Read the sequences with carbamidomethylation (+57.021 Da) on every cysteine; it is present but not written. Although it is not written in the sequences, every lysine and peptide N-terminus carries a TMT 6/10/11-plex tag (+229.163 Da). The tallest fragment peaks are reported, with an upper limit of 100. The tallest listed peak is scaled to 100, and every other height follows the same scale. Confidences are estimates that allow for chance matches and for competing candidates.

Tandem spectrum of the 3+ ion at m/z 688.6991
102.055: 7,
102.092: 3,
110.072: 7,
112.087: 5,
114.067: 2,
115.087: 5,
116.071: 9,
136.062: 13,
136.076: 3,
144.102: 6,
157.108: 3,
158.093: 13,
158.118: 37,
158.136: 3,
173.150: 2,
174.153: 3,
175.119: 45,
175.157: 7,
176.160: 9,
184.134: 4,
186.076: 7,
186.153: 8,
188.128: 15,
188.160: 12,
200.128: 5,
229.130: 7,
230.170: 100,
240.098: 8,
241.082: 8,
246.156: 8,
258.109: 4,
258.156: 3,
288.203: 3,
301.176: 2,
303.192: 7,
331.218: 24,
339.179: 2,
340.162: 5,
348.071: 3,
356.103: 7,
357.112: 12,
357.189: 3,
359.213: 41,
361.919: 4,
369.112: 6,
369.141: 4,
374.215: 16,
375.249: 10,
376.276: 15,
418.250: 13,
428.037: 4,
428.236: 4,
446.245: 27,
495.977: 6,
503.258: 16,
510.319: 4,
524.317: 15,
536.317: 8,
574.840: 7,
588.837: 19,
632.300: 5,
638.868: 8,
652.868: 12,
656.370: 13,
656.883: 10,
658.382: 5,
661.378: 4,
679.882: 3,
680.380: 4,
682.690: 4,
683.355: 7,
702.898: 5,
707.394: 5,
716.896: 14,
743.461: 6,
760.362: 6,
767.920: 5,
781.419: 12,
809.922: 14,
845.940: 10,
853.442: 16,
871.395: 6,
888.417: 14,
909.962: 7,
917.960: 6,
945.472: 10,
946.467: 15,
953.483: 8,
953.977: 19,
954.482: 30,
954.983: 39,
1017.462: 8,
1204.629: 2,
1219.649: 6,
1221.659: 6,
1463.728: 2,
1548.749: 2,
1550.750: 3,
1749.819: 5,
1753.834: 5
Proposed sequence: ESPFKEQQEEQAR
Certainty: 99%
Mods: only the fixed ones | Elemental formula: C83[13C]8H144N22[15N]2O30 | Theoretical neutral mass: 2063.0689 Da | Mass error: +3.2 ppm | Matched intensity: 48% | Bond coverage: 10 of 12 | Species: Mus musculus | Neutral mass: 2063.075 Da
Explained peaks:
102.06  immonium E
112.09  immonium R-NH3
157.11  y1-H2O
158.09  y1-NH3
175.12  y1
229.13  y2-NH3
230.17  cleaved tag
246.16  y2
331.22  a1
357.19  y3-NH3
359.21  b1
374.22  y3
418.25  a2
428.24  b2-H2O
446.25  b2
503.26  y4
524.32  b5++
588.84  b6++
632.30  y5
652.87  b7++
682.69  precursor-H2O+++
716.90  b8++
760.36  y6
781.42  b9++
809.92  y11++
845.94  b10++
853.44  y12++
871.40  y7-NH3
888.42  y7
909.96  b11++
1017.46  y8

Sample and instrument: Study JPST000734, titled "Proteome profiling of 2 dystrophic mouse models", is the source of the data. Derived from Mus musculus. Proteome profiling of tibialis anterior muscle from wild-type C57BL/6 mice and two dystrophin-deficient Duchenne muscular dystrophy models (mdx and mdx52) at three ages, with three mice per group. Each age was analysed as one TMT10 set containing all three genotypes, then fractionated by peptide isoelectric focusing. Sample details: strain: C57BL/6 background; material: tibialis anterior muscle; health: mixed: healthy and Duchenne muscular dystrophy models; multiplexed genotypes: wild type, mdx, mdx52 (3 mice each); fraction: IEF fraction 48. Proteolytic enzyme: trypsin. Instrument and fragmentation method: Q Exactive, HCD.